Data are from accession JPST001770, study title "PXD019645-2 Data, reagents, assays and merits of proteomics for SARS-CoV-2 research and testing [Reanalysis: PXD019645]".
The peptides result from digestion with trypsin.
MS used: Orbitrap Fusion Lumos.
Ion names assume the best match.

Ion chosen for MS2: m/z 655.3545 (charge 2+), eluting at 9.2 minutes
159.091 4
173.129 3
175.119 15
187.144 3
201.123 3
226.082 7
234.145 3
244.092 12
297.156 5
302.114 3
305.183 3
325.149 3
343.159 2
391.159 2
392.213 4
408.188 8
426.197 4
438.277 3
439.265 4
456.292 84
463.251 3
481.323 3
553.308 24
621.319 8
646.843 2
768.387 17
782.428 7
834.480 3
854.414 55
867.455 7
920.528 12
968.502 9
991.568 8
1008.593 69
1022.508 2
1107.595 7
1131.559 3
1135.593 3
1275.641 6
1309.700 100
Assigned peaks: [(175.119, "y1 +R"), (456.292, "y4 +PAL"), (1008.593, "y9"), (302.114, "b2 +WD"), (854.414, "b7"), (1022.508, "b9 +PA"), (1135.593, "b10 +L"), (439.265, "y4-17"), (553.308, "y5-18"), (920.528, "y8-17"), (991.568, "y9-17"), (1107.595, "a10"), (646.843, "precursor-17^2"), (1309.700, "precursor"), (159.091, "imm W")]
Peptide: WDAPLRDPALR
Probability correct: 90%
Next best: none found
PTMs: none | Chemical formula: C59H92N18O16 | Error: +0.4 ppm | Matched intensity: 75%